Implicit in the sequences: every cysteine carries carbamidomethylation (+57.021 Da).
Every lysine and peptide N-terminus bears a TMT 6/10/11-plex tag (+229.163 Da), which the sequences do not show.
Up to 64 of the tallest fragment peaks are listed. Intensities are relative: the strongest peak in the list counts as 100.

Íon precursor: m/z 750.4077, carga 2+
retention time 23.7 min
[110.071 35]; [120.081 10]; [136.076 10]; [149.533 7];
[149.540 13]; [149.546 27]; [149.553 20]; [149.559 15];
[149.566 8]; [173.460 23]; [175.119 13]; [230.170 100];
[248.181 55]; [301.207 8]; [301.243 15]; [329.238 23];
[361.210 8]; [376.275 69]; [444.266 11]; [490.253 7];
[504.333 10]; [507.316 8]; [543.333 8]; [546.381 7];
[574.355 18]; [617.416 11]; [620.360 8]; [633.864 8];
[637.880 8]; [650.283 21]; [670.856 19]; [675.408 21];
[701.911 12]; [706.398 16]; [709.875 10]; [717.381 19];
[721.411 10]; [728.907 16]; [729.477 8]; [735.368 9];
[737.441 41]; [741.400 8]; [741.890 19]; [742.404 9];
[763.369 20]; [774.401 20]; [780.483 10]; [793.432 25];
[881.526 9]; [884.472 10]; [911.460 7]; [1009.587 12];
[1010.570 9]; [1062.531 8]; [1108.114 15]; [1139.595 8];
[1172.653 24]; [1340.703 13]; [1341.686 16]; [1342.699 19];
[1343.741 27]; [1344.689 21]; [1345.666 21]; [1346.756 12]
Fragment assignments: 136.076 imm Y, 230.170 whole tag, 361.210 b1, 376.275 y1, 490.253 b2, 650.283 b3, 735.368 a4, 737.441 y4, 741.400 prec-H2O++, 741.890 prec-NH3++, 763.369 b4, 1139.595 y7
Rank 1: MECLPTYK - near certain, 98%
Chemical formula: C61[13C]8H112N12[15N]2O18S2 | Monoisotopic mass: 1498.7930 Da | Error: +5.3 ppm | Bonds covered: 5 of 7 | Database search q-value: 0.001 | Species: Homo sapiens

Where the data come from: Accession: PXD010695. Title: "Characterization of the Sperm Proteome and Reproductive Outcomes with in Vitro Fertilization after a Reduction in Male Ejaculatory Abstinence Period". Derived from Homo sapiens. Experimental condition: material: sperm from semen; clinical group: normal. Proteins were digested with trypsin. The measurements used Orbitrap Fusion as the mass spectrometer and HCD for fragmentation.